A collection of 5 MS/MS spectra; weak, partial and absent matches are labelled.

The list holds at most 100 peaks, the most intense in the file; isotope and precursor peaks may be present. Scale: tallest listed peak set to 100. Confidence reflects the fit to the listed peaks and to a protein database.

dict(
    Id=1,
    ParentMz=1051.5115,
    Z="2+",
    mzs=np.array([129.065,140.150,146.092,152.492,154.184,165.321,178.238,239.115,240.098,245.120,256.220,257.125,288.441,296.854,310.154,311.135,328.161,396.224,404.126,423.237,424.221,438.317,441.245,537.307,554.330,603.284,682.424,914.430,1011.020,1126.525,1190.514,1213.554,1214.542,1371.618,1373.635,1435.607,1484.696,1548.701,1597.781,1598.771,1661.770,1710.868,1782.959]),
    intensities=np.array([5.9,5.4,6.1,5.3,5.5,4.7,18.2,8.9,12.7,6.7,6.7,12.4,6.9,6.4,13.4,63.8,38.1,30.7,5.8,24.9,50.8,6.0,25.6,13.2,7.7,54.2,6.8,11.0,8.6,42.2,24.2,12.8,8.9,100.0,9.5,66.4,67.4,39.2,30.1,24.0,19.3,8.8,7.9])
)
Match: QQAIILGTSPDM[+15.9949]IDNAENR, 0.90
Chemical formula: C86H144N26O33S
Fragment matches:
b(2)-H2O: 239.12
b(2)-NH3: 240.10
b(2): 257.13
b(3)-H2O: 310.15
b(3)-NH3: 311.14
b(3): 328.16
b(4)-H2O: 423.24
b(4)-NH3: 424.22
b(4): 441.25
b(5)-NH3: 537.31
b(5): 554.33
y(5): 603.28
y(8)-CH4SO: 914.43
y(10): 1190.51
y(13)-CH4SO: 1371.62
y(13): 1435.61
y(14)-CH4SO: 1484.70
y(14): 1548.70
y(15)-CH4SO: 1597.78
y(15)-CH4SO isotope: 1598.77
y(15): 1661.77
y(16)-CH4SO: 1710.87

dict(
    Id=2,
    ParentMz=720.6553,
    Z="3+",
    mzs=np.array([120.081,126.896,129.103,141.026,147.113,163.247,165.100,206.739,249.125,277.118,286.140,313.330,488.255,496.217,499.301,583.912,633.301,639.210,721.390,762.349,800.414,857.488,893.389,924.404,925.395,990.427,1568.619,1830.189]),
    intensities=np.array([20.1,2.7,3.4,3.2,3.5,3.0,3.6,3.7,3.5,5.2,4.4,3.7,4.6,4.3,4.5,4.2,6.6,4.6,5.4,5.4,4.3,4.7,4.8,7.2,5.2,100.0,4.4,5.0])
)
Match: FC[+57.0215]PAGVYEFVPMESGEGQR, 0.90
Chemical formula: C95H138N24O30S2 | Protein match: Electron transfer flavoprotein-ubiquinone oxidoreductase (LOC113499859, A0A7E5W6J5)
Fragment matches:
F immonium: 120.08
int(PAGVY): 488.26
y(6): 633.30
y(7): 762.35
y(8): 893.39
b(8): 924.40

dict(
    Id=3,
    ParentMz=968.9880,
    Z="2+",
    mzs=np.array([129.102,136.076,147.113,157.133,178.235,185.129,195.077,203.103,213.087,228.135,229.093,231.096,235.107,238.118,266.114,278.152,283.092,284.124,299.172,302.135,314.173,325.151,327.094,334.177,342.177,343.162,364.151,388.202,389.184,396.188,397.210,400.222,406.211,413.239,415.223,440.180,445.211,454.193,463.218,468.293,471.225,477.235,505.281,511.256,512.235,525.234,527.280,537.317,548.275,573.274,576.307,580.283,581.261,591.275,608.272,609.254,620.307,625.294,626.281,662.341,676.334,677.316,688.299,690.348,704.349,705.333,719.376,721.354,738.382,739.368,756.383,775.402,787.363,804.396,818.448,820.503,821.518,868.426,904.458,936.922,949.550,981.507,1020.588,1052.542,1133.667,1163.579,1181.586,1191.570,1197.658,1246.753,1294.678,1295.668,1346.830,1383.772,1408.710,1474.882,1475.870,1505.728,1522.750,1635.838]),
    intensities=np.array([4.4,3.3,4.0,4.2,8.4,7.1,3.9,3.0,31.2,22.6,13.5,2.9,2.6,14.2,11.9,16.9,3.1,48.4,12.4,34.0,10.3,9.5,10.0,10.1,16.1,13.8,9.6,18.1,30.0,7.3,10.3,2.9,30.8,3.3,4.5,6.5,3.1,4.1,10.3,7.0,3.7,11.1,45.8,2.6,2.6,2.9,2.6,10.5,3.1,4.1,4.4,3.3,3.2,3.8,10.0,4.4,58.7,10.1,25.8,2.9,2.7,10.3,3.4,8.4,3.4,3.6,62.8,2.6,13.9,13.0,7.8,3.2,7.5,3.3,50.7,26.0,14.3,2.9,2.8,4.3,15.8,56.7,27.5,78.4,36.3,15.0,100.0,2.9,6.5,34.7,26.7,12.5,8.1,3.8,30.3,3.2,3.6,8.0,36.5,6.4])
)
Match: ETALNNLEAYVVDVQMK, 0.99
Chemical formula: C84H137N21O29S
Fragment matches:
y(1)-H2O: 129.10
Y immonium: 136.08
y(1): 147.11
int(AL-CO): 157.13
int(AL): 185.13
a(2): 203.10
b(2)-H2O: 213.09
int(LN): 228.14
int(NN): 229.09
b(2): 231.10
int(AY): 235.11
y(2): 278.15
b(3)-H2O: 284.12
int(ALN): 299.17
b(3): 302.14
int(LEA): 314.17
int(AYV): 334.18
int(LNN): 342.18
int(DVQ): 343.16
int(EAY): 364.15
y(3)-H2O: 388.20
y(3)-NH3: 389.18
b(4)-H2O: 397.21
int(TALN): 400.22
y(3): 406.21
int(VVDV): 413.24
b(4): 415.22
int(EAYV): 463.22
int(LEAY): 477.24
y(4): 505.28
b(5)-H2O: 511.26
b(5)-NH3: 512.24
y(5): 620.31
b(6)-H2O: 625.29
b(6)-NH3: 626.28
y(6): 719.38
b(7)-H2O: 738.38
b(7)-NH3: 739.37
b(7): 756.38
y(7): 818.45
y(16)++: 904.46
y(8): 981.51
y(9): 1052.54
y(10)-H2O: 1163.58
y(10): 1181.59
y(11): 1294.68
y(12): 1408.71
y(13)-NH3: 1505.73
y(13): 1522.75
y(14): 1635.84

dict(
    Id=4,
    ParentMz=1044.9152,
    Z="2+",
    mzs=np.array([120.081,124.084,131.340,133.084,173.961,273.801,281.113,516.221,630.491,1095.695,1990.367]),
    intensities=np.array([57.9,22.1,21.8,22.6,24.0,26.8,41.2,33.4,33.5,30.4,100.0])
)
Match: KEEEPEESDDDMGFGLFD, 0.60; else other, 0.40
Fragment matches:
F immonium: 120.08
y(2): 281.11
b(4): 516.22

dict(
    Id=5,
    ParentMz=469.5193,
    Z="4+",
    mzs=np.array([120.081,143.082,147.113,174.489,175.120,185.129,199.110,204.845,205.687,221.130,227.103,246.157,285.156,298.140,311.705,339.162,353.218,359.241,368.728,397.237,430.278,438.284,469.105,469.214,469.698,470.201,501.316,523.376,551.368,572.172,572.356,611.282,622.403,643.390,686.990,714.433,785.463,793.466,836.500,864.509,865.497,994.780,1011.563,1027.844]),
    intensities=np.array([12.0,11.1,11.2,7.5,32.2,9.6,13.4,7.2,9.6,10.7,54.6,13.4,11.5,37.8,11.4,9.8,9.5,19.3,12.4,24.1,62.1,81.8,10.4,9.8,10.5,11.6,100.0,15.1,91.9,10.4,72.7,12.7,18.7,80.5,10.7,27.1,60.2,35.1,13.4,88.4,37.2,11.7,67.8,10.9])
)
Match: RPALLAGGGAPEAAAAAALAR, 0.99
Chemical formula: C81H139N27O24 | Protein match: T-complex protein 1 subunit delta (LOC113497142, A0A7E5VVN0)
Fragment matches:
int(AA): 143.08
y(1): 175.12
int(AL): 185.13
int(PE-CO): 199.11
int(PE): 227.10
y(2): 246.16
int(AAAA): 285.16
int(APE): 298.14
b(6)++: 311.71
y(3): 359.24
b(8)++: 368.73
b(9)++: 397.24
y(4): 430.28
b(4): 438.28
y(5): 501.32
a(5): 523.38
b(5): 551.37
y(6): 572.36
b(6): 622.40
y(7): 643.39
y(8): 714.43
y(9): 785.46
b(9): 793.47
b(10): 864.51
y(11): 1011.56

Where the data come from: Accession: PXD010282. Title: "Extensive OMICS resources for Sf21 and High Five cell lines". Species in the dataset: Spodoptera frugiperda and Trichoplusia ni. The digesting enzyme was trypsin. The peak lists were processed by MaxQuant, which moves fragments of known charge to their 1+ m/z.